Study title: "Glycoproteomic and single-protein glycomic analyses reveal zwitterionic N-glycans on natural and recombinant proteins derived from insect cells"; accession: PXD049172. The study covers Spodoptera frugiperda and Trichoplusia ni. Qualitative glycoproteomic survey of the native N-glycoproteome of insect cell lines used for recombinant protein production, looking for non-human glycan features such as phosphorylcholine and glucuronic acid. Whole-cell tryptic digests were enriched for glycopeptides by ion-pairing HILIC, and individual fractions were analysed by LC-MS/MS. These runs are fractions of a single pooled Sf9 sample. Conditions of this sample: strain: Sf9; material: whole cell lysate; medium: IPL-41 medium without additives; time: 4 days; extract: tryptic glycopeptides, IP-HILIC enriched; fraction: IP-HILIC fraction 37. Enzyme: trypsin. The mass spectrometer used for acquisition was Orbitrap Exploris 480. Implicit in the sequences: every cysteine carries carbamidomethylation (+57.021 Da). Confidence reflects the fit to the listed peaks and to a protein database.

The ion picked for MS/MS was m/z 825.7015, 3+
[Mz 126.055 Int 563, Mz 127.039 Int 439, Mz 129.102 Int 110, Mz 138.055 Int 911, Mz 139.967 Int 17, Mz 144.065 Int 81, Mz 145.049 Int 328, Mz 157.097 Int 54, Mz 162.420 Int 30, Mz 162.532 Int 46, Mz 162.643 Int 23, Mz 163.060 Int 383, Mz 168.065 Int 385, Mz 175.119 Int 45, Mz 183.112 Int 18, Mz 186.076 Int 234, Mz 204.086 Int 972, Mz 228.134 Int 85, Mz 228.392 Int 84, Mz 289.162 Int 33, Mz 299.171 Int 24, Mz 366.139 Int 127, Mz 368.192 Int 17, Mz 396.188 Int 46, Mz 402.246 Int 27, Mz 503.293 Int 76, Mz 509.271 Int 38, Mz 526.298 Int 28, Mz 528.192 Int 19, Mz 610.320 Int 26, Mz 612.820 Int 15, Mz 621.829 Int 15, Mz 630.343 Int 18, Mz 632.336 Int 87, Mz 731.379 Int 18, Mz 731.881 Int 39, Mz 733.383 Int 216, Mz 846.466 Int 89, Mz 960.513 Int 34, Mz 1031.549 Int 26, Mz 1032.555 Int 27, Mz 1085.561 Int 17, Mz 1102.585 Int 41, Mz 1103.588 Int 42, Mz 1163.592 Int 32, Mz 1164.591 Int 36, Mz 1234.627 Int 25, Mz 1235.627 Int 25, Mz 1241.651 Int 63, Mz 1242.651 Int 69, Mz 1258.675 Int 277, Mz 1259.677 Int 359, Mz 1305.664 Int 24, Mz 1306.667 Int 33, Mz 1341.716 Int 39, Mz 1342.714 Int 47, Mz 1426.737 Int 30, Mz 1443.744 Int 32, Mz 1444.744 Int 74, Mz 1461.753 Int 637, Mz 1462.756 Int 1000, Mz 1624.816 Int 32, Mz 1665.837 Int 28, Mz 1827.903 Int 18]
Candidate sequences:
#1 GVAAN[Glycan:HexNAc2Hex5]LTETLNR 0.90
Formula: C98H167N19O54
Measured neutral mass: 2474.083 Da
Order not fixed by the main ion series: G1-V2
Ions assigned:
* 129.102 = a2
* 138.055 = HexNAc fragment oxonium
* 144.065 = HexNAc fragment oxonium
* 157.097 = b2
* 168.065 = HexNAc-2H2O oxonium
* 175.119 = y1
* 186.076 = HexNAc-H2O oxonium
* 204.086 = HexNAc oxonium
* 228.134 = b3
* 289.162 = y2
* 299.171 = b4
* 366.139 = HexHexNAc oxonium
* 396.188 = b5-NH3
* 402.246 = y3
* 503.293 = y4
* 509.271 = b6-NH3
* 526.298 = b6
* 528.192 = Hex2HexNAc oxonium
* 610.320 = b7-NH3
* 632.336 = y5
* 731.379 = Y1²⁺
* 733.383 = y6
* 846.466 = y7
* 960.513 = y8
* 1031.549 = y9
* 1032.555 = y9 M+1
* 1085.561 = y10-NH3
* 1102.585 = y10
* 1103.588 = y10 M+1
* 1258.675 = Y0
* 1259.677 = Y0 M+1
* 1461.753 = Y1
* 1462.756 = Y1 M+1